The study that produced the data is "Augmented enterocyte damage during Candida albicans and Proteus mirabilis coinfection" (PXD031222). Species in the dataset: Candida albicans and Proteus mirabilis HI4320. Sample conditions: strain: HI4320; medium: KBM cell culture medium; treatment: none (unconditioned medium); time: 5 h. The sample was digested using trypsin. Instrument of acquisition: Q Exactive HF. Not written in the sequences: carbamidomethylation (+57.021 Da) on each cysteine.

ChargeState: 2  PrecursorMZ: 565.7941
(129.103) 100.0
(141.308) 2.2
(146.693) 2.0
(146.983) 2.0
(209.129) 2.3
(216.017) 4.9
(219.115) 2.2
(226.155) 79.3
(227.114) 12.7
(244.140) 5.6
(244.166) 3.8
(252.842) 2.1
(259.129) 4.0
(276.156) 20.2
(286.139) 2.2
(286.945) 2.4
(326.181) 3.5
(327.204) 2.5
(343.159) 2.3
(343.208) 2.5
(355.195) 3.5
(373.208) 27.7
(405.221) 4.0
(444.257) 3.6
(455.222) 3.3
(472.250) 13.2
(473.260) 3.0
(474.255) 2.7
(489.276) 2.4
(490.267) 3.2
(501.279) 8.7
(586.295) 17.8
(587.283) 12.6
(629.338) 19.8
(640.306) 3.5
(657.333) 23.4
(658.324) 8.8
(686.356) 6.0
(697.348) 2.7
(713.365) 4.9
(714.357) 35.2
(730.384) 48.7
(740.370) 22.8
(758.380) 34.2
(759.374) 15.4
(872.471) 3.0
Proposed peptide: SRVENATPKE [firm]
Modifications: none | Precursor error: +0.8 ppm | From protein: Integration host factor subunit alpha (ihfA, B4ETL2) | Taxon: Proteus mirabilis | Order not shown by the fragments: S1-R2, K9-E10
Ion assignments:
* 276.156 = y2
* 373.208 = y3
* 474.255 = y4
* 244.140 = b2
* 343.208 = b3
* 472.250 = b4
* 586.295 = b5
* 657.333 = b6
* 758.380 = b7
* 259.129 = y2-NH3
* 355.195 = y3-H2O
* 227.114 = b2-NH3
* 326.181 = b3-NH3
* 455.222 = b4-NH3
* 640.306 = b6-NH3
* 740.370 = b7-H2O
* 444.257 = a4
* 629.338 = a6
* 730.384 = a7
* 327.204 = internal TPK
* 343.159 = internal VEN